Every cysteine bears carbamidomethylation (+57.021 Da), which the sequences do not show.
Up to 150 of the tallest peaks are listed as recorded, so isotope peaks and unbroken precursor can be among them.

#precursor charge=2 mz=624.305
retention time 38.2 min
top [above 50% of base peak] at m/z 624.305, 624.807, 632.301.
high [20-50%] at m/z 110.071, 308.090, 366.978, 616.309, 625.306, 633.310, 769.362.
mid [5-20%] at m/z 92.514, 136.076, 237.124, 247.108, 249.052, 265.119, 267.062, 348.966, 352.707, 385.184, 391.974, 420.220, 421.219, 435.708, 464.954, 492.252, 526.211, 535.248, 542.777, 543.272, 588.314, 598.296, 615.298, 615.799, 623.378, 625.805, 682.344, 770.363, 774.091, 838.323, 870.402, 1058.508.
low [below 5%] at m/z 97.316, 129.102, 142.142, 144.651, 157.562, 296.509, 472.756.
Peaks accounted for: 420.220 is y(4) | 535.248 is y(5) | 632.301 is y(6) | 769.362 is y(7) | 385.184 is y(7)^2+ | 870.402 is y(8) | 435.708 is y(8)^2+ | 492.252 is y(9)^2+ | 542.777 is y(10)^2+ | 265.119 is b(2) | 616.309 is b(5) | 247.108 is b(2)-H2O | 598.296 is b(5)-H2O | 237.124 is a(2) | 588.314 is a(5) | 615.298 is precursor-H2O^2+ | 624.305 is precursor^2+ | 110.071 is imm(H) | 136.076 is imm(Y) | 615.799 is precursor-H2O^2+ iso1 | 624.807 is precursor^2+ iso1 | 625.306 is precursor^2+ iso2 | 625.805 is precursor^2+ iso3 | 633.310 is y(6) iso1 | 770.363 is y(7) iso1
Candidates:
1) YTLTHPDGTSR, 0.99
Modified residues: none
Chemical formula: C53H82N16O19
Calculated monoisotopic mass: 1246.5942 Da
Backbone bonds with an ion: 7 of 10

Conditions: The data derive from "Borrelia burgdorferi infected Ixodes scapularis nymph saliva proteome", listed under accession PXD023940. The sample: organism: Ixodes scapularis; material: saliva. Peptides were generated by digestion with trypsin. Instrument | Q Exactive.